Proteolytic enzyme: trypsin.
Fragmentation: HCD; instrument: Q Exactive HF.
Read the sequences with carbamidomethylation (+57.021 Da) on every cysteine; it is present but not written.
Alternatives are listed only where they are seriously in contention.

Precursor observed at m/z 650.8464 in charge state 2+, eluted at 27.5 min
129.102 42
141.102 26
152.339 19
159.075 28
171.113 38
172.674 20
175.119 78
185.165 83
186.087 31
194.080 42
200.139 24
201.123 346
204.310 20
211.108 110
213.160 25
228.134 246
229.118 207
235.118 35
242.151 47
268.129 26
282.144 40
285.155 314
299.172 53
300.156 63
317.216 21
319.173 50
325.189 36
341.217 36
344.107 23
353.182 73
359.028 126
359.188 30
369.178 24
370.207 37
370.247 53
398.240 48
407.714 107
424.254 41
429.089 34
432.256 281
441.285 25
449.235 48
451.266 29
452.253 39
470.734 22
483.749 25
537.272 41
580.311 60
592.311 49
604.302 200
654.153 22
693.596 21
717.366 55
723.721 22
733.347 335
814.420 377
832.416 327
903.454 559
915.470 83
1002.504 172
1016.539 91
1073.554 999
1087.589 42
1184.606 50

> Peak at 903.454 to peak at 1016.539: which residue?
Difference 113.085, in line with leucine or isoleucine (L/I) (residue mass 113.084).

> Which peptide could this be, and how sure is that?
VQGLAVEGDIGSR
Reliability: confident, 99%

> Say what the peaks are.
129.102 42 none
141.102 26 none
152.339 19 none
159.075 28 none
171.113 38 int GL
172.674 20 none
175.119 78 y1
185.165 83 none
186.087 31 int QG
194.080 42 none
200.139 24 a2
201.123 346 int VE-28
204.310 20 none
211.108 110 b2-17
213.160 25 none
228.134 246 b2
229.118 207 int VE
235.118 35 none
242.151 47 int GLA
268.129 26 b3-17
282.144 40 int AVE-18
285.155 314 b3
299.172 53 int QGL
300.156 63 int AVE
317.216 21 none
319.173 50 y3
325.189 36 none
341.217 36 int GLAV
344.107 23 none
353.182 73 none
359.028 126 none
359.188 30 none
369.178 24 none
370.207 37 int QGLA
370.247 53 a4
398.240 48 b4
407.714 107 none
424.254 41 none
429.089 34 none
432.256 281 y4
441.285 25 none
449.235 48 none
451.266 29 b5-18
452.253 39 b5-17
470.734 22 none
483.749 25 none
537.272 41 none
580.311 60 none
592.311 49 y12-18(2+)
604.302 200 y6
654.153 22 none
693.596 21 none
717.366 55 none
723.721 22 none
733.347 335 y7
814.420 377 none
832.416 327 y8
903.454 559 y9
915.470 83 none
1002.504 172 none
1016.539 91 y10
1073.554 999 y11
1087.589 42 none
1184.606 50 none

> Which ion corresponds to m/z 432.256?
The ion observed at m/z 432.256 is y4. It represents the last 4 residues (IGSR), charge 1+.

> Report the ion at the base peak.
Peak m/z 1073.554 -> y11: the last 11 residues (GLAVEGDIGSR), charge 1+.